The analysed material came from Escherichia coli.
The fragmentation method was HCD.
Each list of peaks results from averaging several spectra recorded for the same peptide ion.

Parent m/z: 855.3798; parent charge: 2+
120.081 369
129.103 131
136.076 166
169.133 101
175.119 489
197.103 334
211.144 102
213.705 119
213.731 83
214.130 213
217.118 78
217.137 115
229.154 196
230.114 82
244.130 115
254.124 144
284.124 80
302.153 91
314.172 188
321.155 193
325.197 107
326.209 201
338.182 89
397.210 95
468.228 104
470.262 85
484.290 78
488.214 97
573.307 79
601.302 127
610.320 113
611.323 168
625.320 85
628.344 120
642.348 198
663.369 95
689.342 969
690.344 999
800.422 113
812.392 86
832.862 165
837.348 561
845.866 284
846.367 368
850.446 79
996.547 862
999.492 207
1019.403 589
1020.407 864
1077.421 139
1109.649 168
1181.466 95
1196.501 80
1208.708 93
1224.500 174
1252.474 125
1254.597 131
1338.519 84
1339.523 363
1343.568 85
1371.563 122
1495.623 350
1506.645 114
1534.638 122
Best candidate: GRGVSACATCDGFFYR
Confidence: probable
Mods: none; Elemental formula: C73H108N22O22S2; Matched intensity: 26%; Cleavages seen: 4 of 15; Order taken from the database: G1-R2, G3-D11, G12-F14
Peak annotations: immonium F at 120.081, immonium Y at 136.076, y1 at 175.119, b2-17 at 197.103, b2 at 214.130, int. GVS at 244.130, b3-17 at 254.124, y2-17 at 321.155, y2 at 338.182, y3-17 at 468.228, y5 at 689.342, prec-18^2 at 846.367